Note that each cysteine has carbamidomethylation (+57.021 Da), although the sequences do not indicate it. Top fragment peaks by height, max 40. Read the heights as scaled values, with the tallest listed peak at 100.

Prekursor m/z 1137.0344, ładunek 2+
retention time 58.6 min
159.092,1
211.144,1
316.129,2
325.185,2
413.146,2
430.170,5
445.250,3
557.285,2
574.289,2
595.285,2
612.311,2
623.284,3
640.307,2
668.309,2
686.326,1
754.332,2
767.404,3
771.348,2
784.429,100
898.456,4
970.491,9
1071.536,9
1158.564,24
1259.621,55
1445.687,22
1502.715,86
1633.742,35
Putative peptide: WENPLMGWTSTADPLENVGR - very high, 99%
Chemical formula: C100H149N27O32S | Mass error: -1.8 ppm | Protein: NADH dehydrogenase [ubiquinone] iron-sulfur protein 4, mitochondrial (PPAR00522_LOCUS16427, A0A7S0VGQ2) | Residues the ladder does not order: W1-E2, P4-L5, A12-D13, P14-L15, N17-R20
Assignments:
| m/z | ion |
|---|---|
| 445.250 | y4 |
| 574.289 | y5 |
| 784.429 | y7 |
| 970.491 | y9 |
| 1071.536 | y10 |
| 1158.564 | y11 |
| 1259.621 | y12 |
| 1445.687 | y13 |
| 1502.715 | y14 |
| 1633.742 | y15 |
| 316.129 | b2 |
| 430.170 | b3 |
| 640.307 | b5 |
| 771.348 | b6 |
| 767.404 | y7-17 |
| 413.146 | b3-17 |
| 623.284 | b5-17 |
| 612.311 | a5 |
| 211.144 | internal PL |
| 325.185 | internal NPL |
| 686.326 | internal PLMGWT |
| 159.092 | immonium W |

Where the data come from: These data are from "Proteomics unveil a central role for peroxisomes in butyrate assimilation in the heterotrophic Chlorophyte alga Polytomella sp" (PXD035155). The sample comes from Polytomella sp. SAG 198.80. Conditions of this sample: strain: SAG 198.80; material: cells; medium: HBP medium with butyrate (1 gC/L); time: exponential growth phase. The protein sample was treated with trypsin for digestion. Acquisition was done on Q Exactive HF.